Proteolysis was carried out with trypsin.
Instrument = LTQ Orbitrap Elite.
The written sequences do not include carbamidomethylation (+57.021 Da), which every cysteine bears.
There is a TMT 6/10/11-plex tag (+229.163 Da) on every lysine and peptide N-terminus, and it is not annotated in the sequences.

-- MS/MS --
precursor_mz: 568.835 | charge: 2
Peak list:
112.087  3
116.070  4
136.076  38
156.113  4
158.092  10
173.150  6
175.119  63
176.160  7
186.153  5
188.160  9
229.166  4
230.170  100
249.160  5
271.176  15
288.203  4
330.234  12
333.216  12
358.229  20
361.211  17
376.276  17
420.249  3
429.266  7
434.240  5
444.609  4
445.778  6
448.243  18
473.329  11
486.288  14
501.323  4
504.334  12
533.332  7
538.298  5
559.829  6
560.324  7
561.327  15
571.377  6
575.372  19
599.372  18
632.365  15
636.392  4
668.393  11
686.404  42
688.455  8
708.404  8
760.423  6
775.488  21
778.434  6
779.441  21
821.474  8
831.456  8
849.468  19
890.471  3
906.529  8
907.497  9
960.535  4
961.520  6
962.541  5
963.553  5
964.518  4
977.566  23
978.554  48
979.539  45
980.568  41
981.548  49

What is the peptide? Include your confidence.
#1 QAGLSYIR: 99%

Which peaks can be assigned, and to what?
  112.09 immonium R-NH3
  136.08 immonium Y
  158.09 y1-NH3+
  175.12 y1+
  230.17 tag ion
  271.18 y2-NH3+
  288.20 y2+
  330.23 a1+
  358.23 b1+
  429.27 b2+
  434.24 y3-NH3+
  486.29 b3+
  538.30 y4+
  559.83 precursor-H2O++
  560.32 precursor-NH3++
  571.38 a4+
  599.37 b4+
  668.39 b5-H2O+
  686.40 b5+
  708.40 y6+
  779.44 y7+
  821.47 a6+
  831.46 b6-H2O+
  849.47 b6+

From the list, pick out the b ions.
b1, b2, b3, b4, b5 and b6.

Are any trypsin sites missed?
No missed cleavages.